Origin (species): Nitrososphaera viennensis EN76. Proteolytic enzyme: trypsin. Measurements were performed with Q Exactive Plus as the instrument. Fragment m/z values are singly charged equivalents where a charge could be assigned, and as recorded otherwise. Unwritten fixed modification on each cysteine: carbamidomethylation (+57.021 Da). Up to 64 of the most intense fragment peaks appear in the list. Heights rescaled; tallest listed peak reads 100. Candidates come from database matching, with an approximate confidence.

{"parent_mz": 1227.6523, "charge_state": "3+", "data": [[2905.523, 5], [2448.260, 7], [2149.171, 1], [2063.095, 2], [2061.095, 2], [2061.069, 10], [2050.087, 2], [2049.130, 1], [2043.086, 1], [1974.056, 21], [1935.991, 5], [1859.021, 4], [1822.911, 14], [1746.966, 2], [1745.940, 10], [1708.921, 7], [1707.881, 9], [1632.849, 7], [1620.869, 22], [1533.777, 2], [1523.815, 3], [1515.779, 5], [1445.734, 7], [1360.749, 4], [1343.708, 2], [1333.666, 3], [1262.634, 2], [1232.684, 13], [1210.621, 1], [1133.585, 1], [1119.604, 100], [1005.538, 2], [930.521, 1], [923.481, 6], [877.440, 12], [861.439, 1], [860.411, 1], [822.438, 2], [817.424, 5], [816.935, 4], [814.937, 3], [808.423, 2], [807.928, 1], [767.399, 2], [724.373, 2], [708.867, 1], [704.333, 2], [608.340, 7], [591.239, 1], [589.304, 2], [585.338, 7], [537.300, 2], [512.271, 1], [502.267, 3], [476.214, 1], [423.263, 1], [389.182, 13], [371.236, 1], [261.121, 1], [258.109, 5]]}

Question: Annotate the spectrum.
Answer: 423.263 (y3), 537.300 (y4), 608.340 (y5), 822.438 (y7), 923.481 (y8), 1119.604 (y10), 1232.684 (y11), 1360.749 (y12), 1523.815 (y13), 1620.869 (y14), 1707.881 (y15), 1822.911 (y16), 1935.991 (y17), 2049.130 (y18), 371.236 (b3), 585.338 (b5), 877.440 (b7), 1005.538 (b8), 1133.585 (b9), 1262.634 (b10), 1333.666 (b11), 1533.777 (b13), 767.399 (b13++), 1632.849 (b14), 816.935 (b14++), 1745.940 (b15), 1859.021 (b16), 1974.056 (b17), 2061.095 (b18), 1343.708 (y12-NH3), 860.411 (b7-NH3), 708.867 (b12-H2O++), 1515.779 (b13-H2O), 807.928 (b14-H2O++), 808.423 (b14-NH3++), 2043.086 (b18-H2O), 258.109 (internal QE), 261.121 (internal PY), 389.182 (internal PYQ), 476.214 (internal SPYQ), 502.267 (internal PYQI), 512.271 (internal PVTVD)

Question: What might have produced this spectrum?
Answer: ITRVDYEKQEATVVLLDSPYQIPVTVDANYLK
How sure: 99%

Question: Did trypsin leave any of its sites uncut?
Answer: The count is 2, after R3 and K8.